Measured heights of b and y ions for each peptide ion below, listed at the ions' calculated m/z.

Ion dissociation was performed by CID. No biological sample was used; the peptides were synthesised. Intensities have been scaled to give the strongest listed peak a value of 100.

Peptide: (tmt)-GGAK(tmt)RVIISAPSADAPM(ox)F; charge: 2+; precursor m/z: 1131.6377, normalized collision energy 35
410.17	3	y(3)
481.21	1	y(4)
706.46	2	b(10)^2
798.50	1	b(12)^2
834.02	3	b(13)^2
851.36	3	y(8)
891.54	100	b(14)^2
927.05	14	b(15)^2
928.61	2	b(5)
975.58	3	b(16)^2
1009.43	1	y(10)
1027.68	1	b(6)
1049.10	4	b(17)^2
1140.76	2	b(7)
1253.85	6	b(8)
1340.88	2	b(9)
1411.91	9	b(10)
1782.06	5	b(14)
1853.10	4	b(15)

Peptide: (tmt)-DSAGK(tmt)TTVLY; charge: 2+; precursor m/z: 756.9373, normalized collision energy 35
345.20	7	b(1)
432.23	3	b(2)
459.28	5	b(5)^2
503.27	3	b(3)
509.80	6	b(6)^2
560.29	33	b(4)
596.33	22	y(5)
609.86	84	b(8)^2
666.40	100	b(9)^2
917.55	1	b(5)
953.59	1	y(6)
1010.61	4	y(7)
1081.65	3	y(8)
1168.68	10	y(9)

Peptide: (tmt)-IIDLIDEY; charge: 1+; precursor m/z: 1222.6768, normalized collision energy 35
343.25	2	b(1)
456.34	9	b(2)
571.37	71	b(3)
684.45	42	b(4)
797.53	41	b(5)
912.56	100	b(6)
1041.60	65	b(7)

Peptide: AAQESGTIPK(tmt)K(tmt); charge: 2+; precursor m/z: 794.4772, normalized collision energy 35
376.28	10	y(1)
400.18	1	b(4)
487.21	2	b(5)
522.86	6	y(5)^2
544.24	3	b(6)
551.37	8	y(6)^2
594.89	28	y(7)^2
606.84	3	b(10)^2
645.28	8	b(7)
659.41	10	y(8)^2
723.44	27	y(9)^2
733.53	12	y(2)
758.37	13	b(8)
758.96	21	y(10)^2
830.59	100	y(3)
943.67	15	y(4)
1044.72	5	y(5)
1101.74	7	y(6)
1188.77	8	y(7)
1212.68	7	b(10)
1317.81	2	y(8)

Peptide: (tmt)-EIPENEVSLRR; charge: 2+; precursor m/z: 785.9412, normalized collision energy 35
331.22	14	y(2)
359.21	50	b(1)
437.25	5	y(7)^2
444.30	14	y(3)
472.30	52	b(2)
531.34	2	y(4)
550.30	9	y(9)^2
569.35	2	b(3)
606.84	68	y(10)^2
630.40	16	y(5)
698.39	80	b(4)
759.45	7	y(6)
812.44	7	b(5)
873.49	20	y(7)
941.48	27	b(6)
1040.55	16	b(7)
1099.59	36	y(9)
1127.58	5	b(8)
1212.67	16	y(10)
1240.66	9	b(9)
1396.76	100	b(10)

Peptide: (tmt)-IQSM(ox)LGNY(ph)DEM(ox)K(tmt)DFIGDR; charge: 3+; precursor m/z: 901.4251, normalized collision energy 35
290.15	1	y(2)
343.25	13	b(1)
347.17	7	y(3)
361.68	1	y(6)^2
460.25	7	y(4)
471.31	12	b(2)
540.31	11	y(7)^2
558.34	9	b(3)
607.32	100	y(5)
613.82	15	y(8)^2
678.34	69	y(9)^2
705.38	11	b(4)
722.35	9	y(6)
818.46	15	b(5)
857.37	16	y(11)^2
875.49	34	b(6)
914.39	1	y(12)^2
942.91	9	y(13)^2
989.53	5	b(7)
990.96	12	b(12)^2
999.45	22	y(14)^2
1048.48	92	b(13)^2
1072.97	5	y(15)^2
1079.60	2	y(7)
1116.48	4	y(16)^2
1122.01	8	b(14)^2
1178.55	24	b(15)^2
1180.51	3	y(17)^2
1207.06	5	b(16)^2
1226.64	3	y(8)
1232.56	58	b(8)
1264.58	75	b(17)^2
1347.59	33	b(9)
1355.68	2	y(9)
1476.63	6	b(10)

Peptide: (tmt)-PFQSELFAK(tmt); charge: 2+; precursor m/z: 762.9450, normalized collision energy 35
327.22	3	b(1)
376.28	83	y(1)
447.31	87	y(2)
474.29	50	b(2)
526.30	4	y(7)^2
594.38	82	y(3)
599.84	5	y(8)^2
602.35	89	b(3)
689.38	32	b(4)
707.47	100	y(4)
818.42	100	b(5)
836.51	36	y(5)
923.54	95	y(6)
931.51	76	b(6)
1051.60	48	y(7)
1078.58	70	b(7)
1149.61	94	b(8)
1198.67	24	y(8)

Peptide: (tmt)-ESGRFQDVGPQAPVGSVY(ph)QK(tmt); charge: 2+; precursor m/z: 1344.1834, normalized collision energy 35
376.28	1	y(1)
504.33	2	y(2)
659.37	4	b(4)
747.36	6	y(3)
806.44	4	b(5)
846.43	4	y(4)
933.46	5	y(5)
934.49	11	b(6)
990.49	17	y(6)
1015.00	2	y(16)^2
1049.52	100	b(7)
1089.55	4	y(7)
1093.05	2	y(17)^2
1121.56	3	y(18)^2
1148.59	27	b(8)
1156.55	4	b(19)^2
1165.08	9	y(19)^2
1186.61	38	y(8)
1205.61	20	b(9)
1257.64	15	y(9)
1302.66	3	b(10)
1385.70	3	y(10)
1430.72	13	b(11)
1482.76	13	y(11)
1501.76	32	b(12)
1539.78	17	y(12)
1598.81	1	b(13)
1638.85	44	y(13)
1697.88	17	b(14)
1753.87	4	y(14)
1754.90	8	b(15)
1841.93	2	b(16)
1941.00	5	b(17)

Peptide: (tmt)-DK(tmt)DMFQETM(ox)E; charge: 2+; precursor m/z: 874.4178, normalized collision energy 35
345.20	13	b(1)
612.33	40	b(6)^2
676.85	93	b(7)^2
702.46	7	b(2)
727.37	100	b(8)^2
800.31	47	y(6)
817.48	87	b(3)
931.35	7	y(7)
948.52	13	b(4)
1095.59	20	b(5)
1223.65	20	b(6)
1352.69	13	b(7)
1403.64	13	y(9)